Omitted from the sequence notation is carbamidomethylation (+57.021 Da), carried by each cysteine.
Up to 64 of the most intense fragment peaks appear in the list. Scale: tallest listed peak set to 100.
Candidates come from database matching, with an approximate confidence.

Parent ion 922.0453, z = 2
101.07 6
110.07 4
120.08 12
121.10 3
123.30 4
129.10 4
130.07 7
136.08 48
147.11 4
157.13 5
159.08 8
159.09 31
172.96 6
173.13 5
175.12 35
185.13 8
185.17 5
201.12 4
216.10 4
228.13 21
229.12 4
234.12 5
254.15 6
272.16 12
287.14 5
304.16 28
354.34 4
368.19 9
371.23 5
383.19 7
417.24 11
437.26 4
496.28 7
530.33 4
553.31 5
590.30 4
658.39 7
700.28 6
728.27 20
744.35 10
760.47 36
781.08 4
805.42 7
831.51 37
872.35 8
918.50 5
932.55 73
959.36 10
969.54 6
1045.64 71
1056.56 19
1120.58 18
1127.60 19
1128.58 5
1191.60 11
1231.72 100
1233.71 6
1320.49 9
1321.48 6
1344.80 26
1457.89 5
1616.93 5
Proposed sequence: VQSALLWLTAPVLLYR - 0.99
PTMs: none
Molecular formula: C89H143N21O21
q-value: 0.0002
Observed mass: 1842.076 Da
Residues whose order the peaks leave open: V1-Q2, S3-A4, P11-Y15
Labelled peaks:
mz,ion
101.07,immonium Q
136.08,immonium Y
157.13,int(AL-CO)
159.08,int(SA)
159.09,immonium W
175.12,y1+
185.13,int(AL)
216.10,int(QS)
228.13,b2+
254.15,int(SAL-H2O)
272.16,int(SAL)
287.14,int(QSA)
368.19,b4-H2O+
760.47,y6+
831.51,y7+
932.55,y8+
1045.64,y9+
1231.72,y10+
1344.80,y11+
1457.89,y12+

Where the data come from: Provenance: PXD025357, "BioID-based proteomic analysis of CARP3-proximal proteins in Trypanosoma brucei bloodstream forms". Sample origin: Trypanosoma brucei. Experimental condition: material: cells; time: bloodstream form. Protease for the digest: trypsin. Data acquired on Q Exactive. Fragment m/z values are singly charged equivalents where a charge could be assigned, and as recorded otherwise.